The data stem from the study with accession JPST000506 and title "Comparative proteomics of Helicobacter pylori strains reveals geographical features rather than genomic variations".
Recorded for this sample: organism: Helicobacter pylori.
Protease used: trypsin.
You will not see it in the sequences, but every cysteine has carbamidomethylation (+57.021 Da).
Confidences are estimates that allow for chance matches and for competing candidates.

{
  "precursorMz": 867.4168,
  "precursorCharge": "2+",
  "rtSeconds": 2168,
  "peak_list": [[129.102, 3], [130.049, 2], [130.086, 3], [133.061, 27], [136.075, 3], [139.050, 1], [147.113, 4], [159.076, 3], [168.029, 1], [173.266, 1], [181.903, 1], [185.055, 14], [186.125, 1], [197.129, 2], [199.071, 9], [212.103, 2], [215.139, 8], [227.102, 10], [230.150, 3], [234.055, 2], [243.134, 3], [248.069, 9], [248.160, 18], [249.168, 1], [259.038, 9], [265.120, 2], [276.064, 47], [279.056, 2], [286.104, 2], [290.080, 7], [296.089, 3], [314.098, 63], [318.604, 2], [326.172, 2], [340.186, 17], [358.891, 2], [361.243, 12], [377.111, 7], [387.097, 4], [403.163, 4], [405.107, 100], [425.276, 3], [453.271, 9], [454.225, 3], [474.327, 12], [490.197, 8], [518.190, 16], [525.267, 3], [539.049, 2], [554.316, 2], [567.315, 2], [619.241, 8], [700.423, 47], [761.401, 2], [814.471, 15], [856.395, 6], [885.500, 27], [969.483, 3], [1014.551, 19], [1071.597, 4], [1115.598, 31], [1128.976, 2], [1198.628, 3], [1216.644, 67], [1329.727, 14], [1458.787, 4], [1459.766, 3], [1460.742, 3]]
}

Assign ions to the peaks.
* 129.102 = y1-H2O
* 130.086 = y1-NH3
* 147.113 = y1
* 197.129 = int(IT-H2O)
* 212.103 = int(NP)
* 215.139 = int(IT)
* 227.102 = int(PE)
* 230.150 = y2-H2O
* 243.134 = int(EI)
* 248.069 = a2
* 248.160 = y2
* 276.064 = b2
* 290.080 = int(CE)
* 340.186 = int(PEL)
* 361.243 = y3
* 377.111 = a3
* 387.097 = b3-H2O
* 403.163 = int(CEI)
* 405.107 = b3
* 453.271 = int(PELI)
* 474.327 = y4
* 490.197 = a4
* 518.190 = b4
* 554.316 = int(PELIT)
* 619.241 = b5
* 700.423 = y6
* 814.471 = y7
* 885.500 = y8
* 1014.551 = y9
* 1115.598 = y10
* 1198.628 = y11-H2O
* 1216.644 = y11
* 1329.727 = y12
* 1458.787 = y13

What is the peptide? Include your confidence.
{"DCEITTEANPELITK": "99%"}